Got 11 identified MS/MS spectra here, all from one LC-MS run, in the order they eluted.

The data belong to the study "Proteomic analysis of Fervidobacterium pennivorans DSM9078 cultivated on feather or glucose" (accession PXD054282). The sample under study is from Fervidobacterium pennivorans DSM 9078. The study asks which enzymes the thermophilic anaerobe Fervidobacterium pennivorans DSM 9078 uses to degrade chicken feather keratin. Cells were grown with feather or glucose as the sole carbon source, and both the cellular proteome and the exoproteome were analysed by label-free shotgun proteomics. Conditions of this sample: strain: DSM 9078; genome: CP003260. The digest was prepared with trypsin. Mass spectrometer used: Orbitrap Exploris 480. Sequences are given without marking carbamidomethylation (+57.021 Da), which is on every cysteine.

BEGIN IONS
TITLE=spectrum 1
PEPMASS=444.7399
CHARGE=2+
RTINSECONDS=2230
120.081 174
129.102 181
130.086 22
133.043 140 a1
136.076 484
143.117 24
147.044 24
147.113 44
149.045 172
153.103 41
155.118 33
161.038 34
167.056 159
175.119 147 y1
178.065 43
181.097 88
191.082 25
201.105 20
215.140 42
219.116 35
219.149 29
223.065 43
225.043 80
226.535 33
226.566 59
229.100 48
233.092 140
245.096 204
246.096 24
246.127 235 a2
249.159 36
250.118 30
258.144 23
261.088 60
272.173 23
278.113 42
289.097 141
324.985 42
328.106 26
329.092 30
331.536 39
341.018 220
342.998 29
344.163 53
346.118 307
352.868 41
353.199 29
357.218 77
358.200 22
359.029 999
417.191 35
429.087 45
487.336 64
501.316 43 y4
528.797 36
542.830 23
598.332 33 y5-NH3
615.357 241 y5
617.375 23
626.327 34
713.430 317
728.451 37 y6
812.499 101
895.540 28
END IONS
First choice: CINLNVR
Confidence: 0.90

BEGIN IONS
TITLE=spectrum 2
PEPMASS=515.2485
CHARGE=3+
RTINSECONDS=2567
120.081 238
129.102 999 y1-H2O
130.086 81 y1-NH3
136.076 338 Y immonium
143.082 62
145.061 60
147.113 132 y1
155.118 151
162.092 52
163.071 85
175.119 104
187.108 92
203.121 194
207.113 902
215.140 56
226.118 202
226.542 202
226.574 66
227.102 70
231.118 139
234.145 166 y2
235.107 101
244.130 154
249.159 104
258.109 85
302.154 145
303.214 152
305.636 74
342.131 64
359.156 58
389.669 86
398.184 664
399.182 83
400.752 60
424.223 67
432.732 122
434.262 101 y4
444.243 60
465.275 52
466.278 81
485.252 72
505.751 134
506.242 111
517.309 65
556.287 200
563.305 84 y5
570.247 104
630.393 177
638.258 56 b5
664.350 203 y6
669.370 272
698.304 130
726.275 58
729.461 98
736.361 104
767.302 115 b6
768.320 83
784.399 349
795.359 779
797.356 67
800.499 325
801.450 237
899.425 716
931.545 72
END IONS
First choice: CKDYAELTESISK
Confidence: 0.90

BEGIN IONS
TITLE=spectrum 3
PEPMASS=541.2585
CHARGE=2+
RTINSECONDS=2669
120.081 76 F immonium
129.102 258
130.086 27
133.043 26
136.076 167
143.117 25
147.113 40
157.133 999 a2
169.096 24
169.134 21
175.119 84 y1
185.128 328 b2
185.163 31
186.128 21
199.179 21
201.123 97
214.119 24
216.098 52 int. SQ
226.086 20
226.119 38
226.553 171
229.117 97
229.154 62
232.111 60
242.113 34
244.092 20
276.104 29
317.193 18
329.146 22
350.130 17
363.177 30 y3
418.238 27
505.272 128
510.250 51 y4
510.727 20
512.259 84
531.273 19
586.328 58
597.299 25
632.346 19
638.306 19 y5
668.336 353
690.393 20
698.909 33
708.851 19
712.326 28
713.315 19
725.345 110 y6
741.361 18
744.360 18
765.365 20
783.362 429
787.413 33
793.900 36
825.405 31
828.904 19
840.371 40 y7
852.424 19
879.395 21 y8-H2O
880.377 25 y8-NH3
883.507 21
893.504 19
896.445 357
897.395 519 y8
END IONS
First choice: AIGDSQFGMR
Confidence: 0.99

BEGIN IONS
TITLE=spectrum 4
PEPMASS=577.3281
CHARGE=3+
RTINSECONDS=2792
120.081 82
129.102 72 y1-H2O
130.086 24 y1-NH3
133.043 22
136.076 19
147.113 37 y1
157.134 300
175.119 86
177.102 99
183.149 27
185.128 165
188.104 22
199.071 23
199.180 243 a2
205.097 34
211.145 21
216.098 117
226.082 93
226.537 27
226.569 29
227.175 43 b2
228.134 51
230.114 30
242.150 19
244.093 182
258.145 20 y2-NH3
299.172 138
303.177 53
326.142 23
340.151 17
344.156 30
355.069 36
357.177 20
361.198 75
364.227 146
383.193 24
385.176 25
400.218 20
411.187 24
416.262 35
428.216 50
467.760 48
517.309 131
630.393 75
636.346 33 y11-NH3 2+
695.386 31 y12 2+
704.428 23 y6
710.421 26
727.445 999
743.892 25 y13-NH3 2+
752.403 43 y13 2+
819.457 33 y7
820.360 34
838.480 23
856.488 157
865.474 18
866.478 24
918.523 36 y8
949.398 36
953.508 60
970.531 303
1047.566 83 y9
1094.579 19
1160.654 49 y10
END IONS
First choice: LINTQIEVDKTSLQK
Confidence: 0.90

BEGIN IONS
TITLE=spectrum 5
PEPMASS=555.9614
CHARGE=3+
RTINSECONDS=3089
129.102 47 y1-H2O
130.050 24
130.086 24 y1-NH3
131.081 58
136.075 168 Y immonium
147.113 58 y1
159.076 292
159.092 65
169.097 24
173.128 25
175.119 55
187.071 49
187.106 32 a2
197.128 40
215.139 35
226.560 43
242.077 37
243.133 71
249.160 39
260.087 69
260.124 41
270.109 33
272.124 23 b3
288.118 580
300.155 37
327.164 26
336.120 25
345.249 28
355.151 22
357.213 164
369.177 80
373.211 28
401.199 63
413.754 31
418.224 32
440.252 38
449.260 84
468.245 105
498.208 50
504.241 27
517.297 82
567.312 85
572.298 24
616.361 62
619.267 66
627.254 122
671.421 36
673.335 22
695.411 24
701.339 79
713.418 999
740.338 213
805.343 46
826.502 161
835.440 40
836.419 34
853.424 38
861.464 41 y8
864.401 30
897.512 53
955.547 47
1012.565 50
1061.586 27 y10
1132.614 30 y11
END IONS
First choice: VDGYVATVKEAGESLK
Confidence: 0.90
Likely also present: DGSILEYCR/2 at m/z 556.76, with 175.12 -> y1, 260.09 -> b3, 498.21 -> y3, 627.25 -> y4, 740.34 -> y5, 853.42 -> y6

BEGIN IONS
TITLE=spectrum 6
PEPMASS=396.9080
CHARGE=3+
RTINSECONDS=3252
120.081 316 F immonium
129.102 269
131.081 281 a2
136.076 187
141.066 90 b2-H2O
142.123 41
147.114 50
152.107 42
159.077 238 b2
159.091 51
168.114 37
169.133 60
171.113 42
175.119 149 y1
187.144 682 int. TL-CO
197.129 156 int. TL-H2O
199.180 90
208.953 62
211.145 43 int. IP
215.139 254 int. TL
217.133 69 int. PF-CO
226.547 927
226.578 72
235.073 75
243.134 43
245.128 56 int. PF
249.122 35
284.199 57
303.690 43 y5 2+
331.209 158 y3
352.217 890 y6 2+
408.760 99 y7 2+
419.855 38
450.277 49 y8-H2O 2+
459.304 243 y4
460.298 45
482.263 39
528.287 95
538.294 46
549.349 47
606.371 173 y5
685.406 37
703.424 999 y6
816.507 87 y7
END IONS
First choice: GTLTIPFKGVR
Confidence: 0.99

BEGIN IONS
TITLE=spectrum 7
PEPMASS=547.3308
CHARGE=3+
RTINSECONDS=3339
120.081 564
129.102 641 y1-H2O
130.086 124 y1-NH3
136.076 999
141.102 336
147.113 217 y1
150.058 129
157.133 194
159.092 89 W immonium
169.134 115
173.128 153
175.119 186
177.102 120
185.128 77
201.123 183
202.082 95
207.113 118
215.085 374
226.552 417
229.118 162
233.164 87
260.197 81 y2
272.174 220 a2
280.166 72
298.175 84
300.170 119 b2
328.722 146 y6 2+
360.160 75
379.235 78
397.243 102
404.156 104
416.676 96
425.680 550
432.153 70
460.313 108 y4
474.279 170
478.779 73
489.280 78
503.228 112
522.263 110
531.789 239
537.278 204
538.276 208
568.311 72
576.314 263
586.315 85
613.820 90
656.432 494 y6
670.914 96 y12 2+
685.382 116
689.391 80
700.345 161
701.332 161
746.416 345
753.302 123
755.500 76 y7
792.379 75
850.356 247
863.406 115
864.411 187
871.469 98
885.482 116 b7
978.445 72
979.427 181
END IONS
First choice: LWKDDKVVPVTVLK
Confidence: 0.90

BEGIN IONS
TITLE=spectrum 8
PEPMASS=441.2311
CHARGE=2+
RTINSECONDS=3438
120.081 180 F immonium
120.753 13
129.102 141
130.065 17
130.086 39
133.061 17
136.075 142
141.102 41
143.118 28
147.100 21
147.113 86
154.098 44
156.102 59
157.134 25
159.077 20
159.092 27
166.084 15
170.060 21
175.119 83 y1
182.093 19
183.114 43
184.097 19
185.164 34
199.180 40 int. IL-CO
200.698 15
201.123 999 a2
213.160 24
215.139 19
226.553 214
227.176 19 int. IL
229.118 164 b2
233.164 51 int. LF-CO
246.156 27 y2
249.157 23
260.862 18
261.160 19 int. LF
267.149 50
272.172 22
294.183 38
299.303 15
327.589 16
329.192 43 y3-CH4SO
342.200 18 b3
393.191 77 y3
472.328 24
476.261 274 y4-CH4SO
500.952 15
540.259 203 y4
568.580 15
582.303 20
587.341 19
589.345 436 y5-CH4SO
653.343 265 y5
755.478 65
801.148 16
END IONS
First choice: DILFM[Oxidation]AR
Confidence: 0.99

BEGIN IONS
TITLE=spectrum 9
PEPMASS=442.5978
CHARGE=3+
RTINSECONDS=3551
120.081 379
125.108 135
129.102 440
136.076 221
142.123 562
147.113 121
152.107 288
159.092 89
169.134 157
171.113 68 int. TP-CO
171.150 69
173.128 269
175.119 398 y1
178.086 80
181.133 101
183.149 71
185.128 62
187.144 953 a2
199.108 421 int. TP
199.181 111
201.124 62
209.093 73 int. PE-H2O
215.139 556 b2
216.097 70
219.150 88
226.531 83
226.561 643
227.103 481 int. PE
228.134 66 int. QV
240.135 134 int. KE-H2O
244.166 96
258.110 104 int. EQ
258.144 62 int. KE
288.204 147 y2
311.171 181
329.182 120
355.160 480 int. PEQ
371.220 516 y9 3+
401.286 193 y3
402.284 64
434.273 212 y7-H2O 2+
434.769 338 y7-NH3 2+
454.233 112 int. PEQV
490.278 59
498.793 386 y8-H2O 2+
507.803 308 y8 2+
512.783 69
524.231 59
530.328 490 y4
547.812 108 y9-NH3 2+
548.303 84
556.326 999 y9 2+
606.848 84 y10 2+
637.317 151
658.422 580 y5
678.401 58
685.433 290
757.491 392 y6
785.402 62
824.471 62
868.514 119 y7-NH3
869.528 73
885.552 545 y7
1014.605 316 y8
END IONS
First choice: LTPEQVKEILR
Confidence: 0.99

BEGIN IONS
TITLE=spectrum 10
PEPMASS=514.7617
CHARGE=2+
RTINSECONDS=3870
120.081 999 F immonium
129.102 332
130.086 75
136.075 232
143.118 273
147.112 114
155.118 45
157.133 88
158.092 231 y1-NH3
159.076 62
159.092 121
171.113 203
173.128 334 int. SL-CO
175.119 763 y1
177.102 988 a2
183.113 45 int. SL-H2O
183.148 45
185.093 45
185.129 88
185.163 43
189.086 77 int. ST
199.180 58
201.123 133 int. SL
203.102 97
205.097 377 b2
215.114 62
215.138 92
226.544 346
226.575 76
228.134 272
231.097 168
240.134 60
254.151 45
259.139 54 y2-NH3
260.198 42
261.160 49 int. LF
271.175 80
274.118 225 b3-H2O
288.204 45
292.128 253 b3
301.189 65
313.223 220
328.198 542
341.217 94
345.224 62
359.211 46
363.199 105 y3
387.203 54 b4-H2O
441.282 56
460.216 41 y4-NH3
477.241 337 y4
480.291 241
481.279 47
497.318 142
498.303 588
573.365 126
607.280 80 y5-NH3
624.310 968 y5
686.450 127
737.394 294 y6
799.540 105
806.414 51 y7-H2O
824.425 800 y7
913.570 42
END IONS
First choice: GFSLFNSTR
Confidence: 0.99

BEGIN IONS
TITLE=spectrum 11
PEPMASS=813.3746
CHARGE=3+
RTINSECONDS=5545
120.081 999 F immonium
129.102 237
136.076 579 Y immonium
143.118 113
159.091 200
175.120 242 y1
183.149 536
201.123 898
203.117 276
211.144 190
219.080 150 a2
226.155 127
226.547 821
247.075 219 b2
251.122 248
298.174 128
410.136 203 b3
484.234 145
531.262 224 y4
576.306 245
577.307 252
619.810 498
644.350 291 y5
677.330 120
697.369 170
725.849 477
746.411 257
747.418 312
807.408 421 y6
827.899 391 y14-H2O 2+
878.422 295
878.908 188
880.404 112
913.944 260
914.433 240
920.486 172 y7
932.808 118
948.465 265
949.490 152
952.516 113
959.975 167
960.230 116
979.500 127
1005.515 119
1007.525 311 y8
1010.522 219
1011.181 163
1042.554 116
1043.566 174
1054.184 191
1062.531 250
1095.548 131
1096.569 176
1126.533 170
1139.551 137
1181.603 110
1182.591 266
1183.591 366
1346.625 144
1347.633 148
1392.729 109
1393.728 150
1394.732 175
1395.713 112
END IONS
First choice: DMYIDQPYSGNFSLYLNQNR
Confidence: 0.90